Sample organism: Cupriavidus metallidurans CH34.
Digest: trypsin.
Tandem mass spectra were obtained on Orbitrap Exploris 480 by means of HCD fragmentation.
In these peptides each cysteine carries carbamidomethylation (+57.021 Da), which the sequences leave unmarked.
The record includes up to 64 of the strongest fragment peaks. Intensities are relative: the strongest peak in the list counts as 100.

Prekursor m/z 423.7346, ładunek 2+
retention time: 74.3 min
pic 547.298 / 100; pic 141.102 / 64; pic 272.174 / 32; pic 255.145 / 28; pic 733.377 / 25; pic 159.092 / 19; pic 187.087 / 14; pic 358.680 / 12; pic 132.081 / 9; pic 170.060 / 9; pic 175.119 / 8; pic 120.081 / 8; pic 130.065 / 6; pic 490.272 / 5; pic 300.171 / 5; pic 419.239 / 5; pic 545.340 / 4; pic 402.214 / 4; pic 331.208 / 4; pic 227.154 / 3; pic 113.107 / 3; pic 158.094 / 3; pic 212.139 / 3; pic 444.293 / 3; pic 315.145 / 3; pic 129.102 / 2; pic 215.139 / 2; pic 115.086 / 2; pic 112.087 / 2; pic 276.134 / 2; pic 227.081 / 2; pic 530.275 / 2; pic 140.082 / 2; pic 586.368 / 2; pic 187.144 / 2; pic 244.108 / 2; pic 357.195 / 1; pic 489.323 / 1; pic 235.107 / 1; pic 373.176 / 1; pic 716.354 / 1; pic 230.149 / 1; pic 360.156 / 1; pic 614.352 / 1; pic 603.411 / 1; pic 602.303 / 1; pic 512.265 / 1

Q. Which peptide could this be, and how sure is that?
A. LWGAFPR
How sure: very strong, 99%
Could also be: none found

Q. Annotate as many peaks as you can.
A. [(175.119, "y1"), (272.174, "y2"), (419.239, "y3"), (490.272, "y4"), (547.298, "y5"), (733.377, "y6"), (300.171, "b2"), (357.195, "b3"), (158.094, "y1-NH3"), (255.145, "y2-NH3"), (402.214, "y3-NH3"), (530.275, "y5-NH3"), (716.354, "y6-NH3"), (358.680, "y6-NH3++"), (244.108, "int(WG)"), (276.134, "int(GAF)"), (315.145, "int(WGA)"), (112.087, "imm. R-NH3"), (120.081, "imm. F"), (159.092, "imm. W")]
Likely co-fragmented peptide: IKDTGVITLGVR (3+, m/z 424.59): y3 331.208, y4 444.293, y5 545.340, b6 614.352